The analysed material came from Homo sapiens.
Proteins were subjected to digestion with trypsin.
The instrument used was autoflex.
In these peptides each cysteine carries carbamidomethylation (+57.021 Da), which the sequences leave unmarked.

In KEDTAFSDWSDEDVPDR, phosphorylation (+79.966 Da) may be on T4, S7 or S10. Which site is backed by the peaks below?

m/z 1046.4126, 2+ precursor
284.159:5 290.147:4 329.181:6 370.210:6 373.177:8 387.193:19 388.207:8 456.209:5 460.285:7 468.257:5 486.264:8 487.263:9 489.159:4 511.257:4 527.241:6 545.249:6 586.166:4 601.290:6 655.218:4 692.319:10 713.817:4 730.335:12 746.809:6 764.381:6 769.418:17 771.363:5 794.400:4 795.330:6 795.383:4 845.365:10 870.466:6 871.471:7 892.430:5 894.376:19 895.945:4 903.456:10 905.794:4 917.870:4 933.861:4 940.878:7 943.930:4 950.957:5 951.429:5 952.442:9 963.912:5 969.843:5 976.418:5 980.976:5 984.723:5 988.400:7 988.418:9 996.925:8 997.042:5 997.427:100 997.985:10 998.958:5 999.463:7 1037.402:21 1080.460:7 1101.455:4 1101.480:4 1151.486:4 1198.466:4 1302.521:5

Fits S10, not S7: b8 at 894.376 and b9 at 1080.460. For b6 at 692.319, b8 at 894.376 and b9 at 1080.460, S10 gives a match and placement on T4 gives none. The modified site is S10, giving KEDTAFSDWS(+79.97)DEDVPDR.

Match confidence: 99%
Marked peaks:
290.147 y2
373.177 b3
387.193 y3
456.209 b4-18
468.257 y4-18
486.264 y4
527.241 b5-18
545.249 b5
601.290 y5
692.319 b6
730.335 y6
845.365 y7
894.376 b8
997.427 parent-98^2
1037.402 parent-18^2
1080.460 b9
1302.521 y11-98